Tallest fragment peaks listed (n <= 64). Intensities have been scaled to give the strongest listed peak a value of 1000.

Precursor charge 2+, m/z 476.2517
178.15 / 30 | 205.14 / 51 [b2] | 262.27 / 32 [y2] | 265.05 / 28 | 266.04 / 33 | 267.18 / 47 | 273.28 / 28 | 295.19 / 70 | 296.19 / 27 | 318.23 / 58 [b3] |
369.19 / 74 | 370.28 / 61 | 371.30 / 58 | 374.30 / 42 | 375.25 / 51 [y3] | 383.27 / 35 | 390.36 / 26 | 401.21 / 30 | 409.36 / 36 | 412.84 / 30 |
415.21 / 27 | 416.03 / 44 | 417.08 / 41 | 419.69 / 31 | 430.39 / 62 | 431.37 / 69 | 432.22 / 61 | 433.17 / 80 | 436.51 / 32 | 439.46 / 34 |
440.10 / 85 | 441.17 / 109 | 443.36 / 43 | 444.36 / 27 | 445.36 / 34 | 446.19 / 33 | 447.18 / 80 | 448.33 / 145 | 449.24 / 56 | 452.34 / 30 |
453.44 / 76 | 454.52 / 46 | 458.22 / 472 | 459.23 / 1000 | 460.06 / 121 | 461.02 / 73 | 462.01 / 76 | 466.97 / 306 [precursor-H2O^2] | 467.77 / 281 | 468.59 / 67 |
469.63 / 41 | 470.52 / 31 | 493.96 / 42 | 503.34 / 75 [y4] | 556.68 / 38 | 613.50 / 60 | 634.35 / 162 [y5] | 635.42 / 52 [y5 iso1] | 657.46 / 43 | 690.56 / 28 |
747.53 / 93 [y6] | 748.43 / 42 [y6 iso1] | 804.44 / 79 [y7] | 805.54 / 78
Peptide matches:
* FGLMQLDK (99%)
Mass error: -0.7 ppm | Backbone bonds with an ion: 6 of 7 | Protein match: Lysozyme g-like protein 2 (LYG2, Q86SG7) | Order taken from the database: D7-K8

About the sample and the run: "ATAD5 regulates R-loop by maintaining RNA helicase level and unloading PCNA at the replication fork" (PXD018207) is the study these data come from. The sample was sourced from Homo sapiens. The sample: strain: HEK293T; material: nuclear extract; extract: Strep-Tactin pull-down. The protease used was trypsin. Data were collected with CID fragmentation on Orbitrap Fusion Lumos. Expect fragment mass errors of up to 0.5 m/z.